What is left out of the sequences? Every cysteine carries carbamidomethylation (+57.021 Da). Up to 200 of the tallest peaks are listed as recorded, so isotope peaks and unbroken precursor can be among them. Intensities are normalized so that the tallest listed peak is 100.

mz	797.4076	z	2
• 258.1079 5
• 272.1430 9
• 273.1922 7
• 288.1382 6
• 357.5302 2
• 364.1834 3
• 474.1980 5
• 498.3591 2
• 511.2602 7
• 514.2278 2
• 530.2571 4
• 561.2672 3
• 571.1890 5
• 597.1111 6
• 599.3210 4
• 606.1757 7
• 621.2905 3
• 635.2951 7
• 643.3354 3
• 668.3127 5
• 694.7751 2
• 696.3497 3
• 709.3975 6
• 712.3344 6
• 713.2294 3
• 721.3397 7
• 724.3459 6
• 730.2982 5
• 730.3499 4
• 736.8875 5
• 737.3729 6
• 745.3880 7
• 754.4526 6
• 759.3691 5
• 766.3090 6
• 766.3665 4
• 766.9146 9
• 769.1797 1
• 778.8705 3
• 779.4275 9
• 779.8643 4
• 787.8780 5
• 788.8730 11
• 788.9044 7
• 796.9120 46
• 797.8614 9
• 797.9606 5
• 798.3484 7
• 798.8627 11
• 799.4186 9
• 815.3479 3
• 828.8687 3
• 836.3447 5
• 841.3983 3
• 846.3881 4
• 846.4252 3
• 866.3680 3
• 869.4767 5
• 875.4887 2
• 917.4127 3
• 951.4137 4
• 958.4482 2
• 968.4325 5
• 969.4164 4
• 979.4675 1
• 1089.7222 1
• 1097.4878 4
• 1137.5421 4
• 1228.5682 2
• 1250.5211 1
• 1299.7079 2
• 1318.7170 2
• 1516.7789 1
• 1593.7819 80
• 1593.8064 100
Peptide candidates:
1. AALKLQEDESFTNK: 60%
Precursor neutral mass: 1592.801 Da
Fragment matches:
y8 969.42
y9 1097.49
b7 754.45
b8 869.48
b13^2+ 724.35
y8-H2O 951.41
prec-NH3^2+ 788.90

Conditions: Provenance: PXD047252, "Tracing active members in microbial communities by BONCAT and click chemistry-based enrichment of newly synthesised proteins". Species listed for the study: Saccharomyces cerevisiae and Escherichia coli str. K-12 substr. W3110. Recorded for this sample: extract: newly synthesised protein eluate (amino acid-blocked streptavidin beads). Peptides were produced with trypsin as the protease. Data were collected on Bruker Daltonics timsTOF series.